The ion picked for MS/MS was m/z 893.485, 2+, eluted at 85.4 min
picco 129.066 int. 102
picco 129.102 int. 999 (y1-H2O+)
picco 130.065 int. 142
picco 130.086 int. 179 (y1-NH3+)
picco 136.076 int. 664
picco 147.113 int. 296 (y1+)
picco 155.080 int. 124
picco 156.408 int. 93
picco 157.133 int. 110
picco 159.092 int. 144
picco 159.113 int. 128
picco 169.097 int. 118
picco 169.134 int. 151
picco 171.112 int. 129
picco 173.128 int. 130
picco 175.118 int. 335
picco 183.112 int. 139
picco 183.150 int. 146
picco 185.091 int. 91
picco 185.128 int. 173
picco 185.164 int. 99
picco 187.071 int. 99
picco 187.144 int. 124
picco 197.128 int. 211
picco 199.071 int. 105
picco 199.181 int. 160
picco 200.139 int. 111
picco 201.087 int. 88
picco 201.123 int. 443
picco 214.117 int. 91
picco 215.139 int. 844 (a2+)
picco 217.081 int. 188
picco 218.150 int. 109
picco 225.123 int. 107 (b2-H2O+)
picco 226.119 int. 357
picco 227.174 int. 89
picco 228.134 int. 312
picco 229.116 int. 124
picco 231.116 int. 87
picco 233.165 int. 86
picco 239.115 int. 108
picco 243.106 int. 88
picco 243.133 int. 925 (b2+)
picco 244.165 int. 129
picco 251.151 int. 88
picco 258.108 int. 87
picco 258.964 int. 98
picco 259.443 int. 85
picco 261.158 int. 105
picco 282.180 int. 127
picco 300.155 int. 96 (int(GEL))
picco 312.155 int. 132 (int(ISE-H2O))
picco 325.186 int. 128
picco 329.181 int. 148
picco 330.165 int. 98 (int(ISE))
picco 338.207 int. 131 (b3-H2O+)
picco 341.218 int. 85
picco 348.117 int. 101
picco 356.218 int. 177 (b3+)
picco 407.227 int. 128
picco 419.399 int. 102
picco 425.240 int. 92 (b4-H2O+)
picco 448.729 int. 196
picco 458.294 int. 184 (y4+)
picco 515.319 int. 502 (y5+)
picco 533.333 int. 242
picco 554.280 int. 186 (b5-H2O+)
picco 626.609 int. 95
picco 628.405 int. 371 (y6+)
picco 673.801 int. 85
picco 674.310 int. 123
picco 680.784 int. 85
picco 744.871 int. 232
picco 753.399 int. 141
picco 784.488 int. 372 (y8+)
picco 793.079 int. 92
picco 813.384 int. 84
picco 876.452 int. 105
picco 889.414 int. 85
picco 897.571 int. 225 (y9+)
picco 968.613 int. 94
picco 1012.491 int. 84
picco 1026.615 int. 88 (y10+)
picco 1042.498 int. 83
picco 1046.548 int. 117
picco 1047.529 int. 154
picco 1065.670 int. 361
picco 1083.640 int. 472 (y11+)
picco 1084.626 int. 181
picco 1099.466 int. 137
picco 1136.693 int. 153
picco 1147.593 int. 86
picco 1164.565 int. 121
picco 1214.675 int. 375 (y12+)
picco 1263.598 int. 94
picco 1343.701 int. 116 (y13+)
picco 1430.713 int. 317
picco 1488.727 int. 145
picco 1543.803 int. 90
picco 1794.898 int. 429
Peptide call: EIISEMGELGVLGPTIK 99%
Intensity explained: 37% | Backbone bonds with an ion: 12 of 16 | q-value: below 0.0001 | Protein match: Glutaryl-CoA dehydrogenase, mitochondrial (GCDH, Q92947) | Taxon: Homo sapiens | Order not shown by the fragments: E1-I2, G10-V11, P14-I16

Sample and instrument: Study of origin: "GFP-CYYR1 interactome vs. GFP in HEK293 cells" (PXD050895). Material from Homo sapiens was analysed. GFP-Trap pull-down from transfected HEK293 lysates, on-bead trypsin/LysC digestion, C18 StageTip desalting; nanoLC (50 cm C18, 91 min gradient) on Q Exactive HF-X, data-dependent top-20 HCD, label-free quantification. Sample details: strain: HEK293; material: cell lysate; extract: GFP-Trap affinity pull-down. Cleavage enzyme: trypsin. Instrument: Q Exactive HF-X (fragmentation by HCD).